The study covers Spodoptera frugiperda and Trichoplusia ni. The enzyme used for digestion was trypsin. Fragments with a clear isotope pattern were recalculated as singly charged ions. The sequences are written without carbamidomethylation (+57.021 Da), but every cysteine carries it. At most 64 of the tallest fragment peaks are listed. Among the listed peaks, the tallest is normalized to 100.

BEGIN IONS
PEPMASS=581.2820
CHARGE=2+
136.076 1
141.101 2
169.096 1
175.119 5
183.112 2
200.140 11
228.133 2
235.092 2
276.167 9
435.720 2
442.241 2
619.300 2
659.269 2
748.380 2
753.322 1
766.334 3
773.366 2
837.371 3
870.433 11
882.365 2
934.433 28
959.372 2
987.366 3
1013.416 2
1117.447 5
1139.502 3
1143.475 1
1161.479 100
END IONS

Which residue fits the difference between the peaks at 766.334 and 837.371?
Measured gap 71.037 versus residue mass 71.037: a match to alanine (A).

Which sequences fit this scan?
  NLPAM(ox)DLDTR, probability 0.99

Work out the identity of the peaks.
175.119 = y1, 276.167 = y2, 619.300 = y5, 766.334 = y6, 837.371 = y7, 934.433 = y8, 228.133 = b2, 870.433 = y8-CH4SO, 200.140 = a2, 659.269 = internal PAM(ox)DLD

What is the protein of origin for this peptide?
Multiple C2 and transmembrane domain-containing protein isoform X1 (LOC118279182, A0A9R0DI26, Spodoptera frugiperda), residues 334 to 343 (other genes whose proteins hold it: 3).